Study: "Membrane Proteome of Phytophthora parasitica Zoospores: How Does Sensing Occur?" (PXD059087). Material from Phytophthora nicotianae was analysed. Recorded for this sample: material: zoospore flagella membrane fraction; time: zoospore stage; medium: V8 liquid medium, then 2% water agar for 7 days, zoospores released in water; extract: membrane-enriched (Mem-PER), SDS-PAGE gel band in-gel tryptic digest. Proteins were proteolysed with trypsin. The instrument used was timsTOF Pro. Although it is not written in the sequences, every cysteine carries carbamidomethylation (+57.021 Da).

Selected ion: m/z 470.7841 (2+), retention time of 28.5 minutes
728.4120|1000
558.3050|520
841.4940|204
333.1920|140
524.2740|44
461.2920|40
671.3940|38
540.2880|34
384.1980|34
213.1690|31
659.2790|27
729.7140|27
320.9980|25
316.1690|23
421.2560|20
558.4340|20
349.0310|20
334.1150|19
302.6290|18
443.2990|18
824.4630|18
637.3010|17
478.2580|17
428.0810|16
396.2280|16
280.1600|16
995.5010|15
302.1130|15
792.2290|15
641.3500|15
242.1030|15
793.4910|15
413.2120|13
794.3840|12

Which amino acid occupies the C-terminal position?
K, that is, lysine.

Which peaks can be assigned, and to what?
333.1920 (y2), 558.3050 (y4), 671.3940 (y5), 728.4120 (y6), 841.4940 (y7), 421.2560 (y7(2+)), 316.1690 (y2-NH3), 824.4630 (y7-NH3), 396.2280 (int(GIPQ))

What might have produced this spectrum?
1. VIGIPQWK, 99%

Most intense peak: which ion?
The ion at m/z 728.4120 is y6, corresponding to the last 6 residues (GIPQWK), charge 1+.

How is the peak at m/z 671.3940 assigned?
The peak at m/z 671.3940 is the ion y5, which here means the last 5 residues (IPQWK), charge 1+.

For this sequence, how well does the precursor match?
Since the calculated m/z is 470.7844, the error works out to -0.6 ppm.

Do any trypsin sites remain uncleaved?
Zero.